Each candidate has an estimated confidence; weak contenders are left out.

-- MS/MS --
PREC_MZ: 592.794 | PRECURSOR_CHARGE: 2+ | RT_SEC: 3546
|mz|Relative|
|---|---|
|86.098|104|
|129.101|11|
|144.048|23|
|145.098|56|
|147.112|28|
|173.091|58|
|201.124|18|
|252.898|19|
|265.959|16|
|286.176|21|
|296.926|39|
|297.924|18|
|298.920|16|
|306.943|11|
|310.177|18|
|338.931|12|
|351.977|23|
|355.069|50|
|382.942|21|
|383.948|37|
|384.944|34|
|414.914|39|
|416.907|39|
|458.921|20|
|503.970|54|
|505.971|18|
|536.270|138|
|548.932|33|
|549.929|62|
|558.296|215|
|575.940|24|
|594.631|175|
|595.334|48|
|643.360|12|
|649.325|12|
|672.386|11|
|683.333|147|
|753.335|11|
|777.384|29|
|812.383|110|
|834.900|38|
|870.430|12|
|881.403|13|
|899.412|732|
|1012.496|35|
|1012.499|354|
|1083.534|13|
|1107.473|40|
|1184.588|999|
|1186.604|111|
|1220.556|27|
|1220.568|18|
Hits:
  TAISEFPEYK | 0.99
Molecular formula: C55H81N11O18 | Calculated monoisotopic mass: 1183.5761 Da | Matched intensity: 67% | From protein: DNA gyrase subunit A (gyrA, C3K6J4) | Protein positions: 757-766 | Species: Pseudomonas fluorescens | Neutral mass: 1183.573 Da
Interpreted peaks: y(1) 147.112, y(2) 310.177, y(4) 536.270, y(5) 683.333, y(6) 812.383, y(7) 899.412, y(8) 1012.499, y(9) 1083.534, b(2) 173.091, b(3) 286.176, b(6) 649.325, y(1)-H2O 129.101, y(7)-H2O 881.403, a(2) 145.098, precursor 1184.588, IS internal 201.124, immonium L/I 86.098

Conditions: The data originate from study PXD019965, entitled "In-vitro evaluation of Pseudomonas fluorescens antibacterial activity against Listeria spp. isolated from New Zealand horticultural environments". Sample source (organism): Pseudomonas fluorescens. Sample details: material: cells; medium: BHI broth; time: 24 h growth; extract: whole-cell lysate, tryptic digest. Digestion was done with trypsin. Instrument of acquisition: TripleTOF 6600.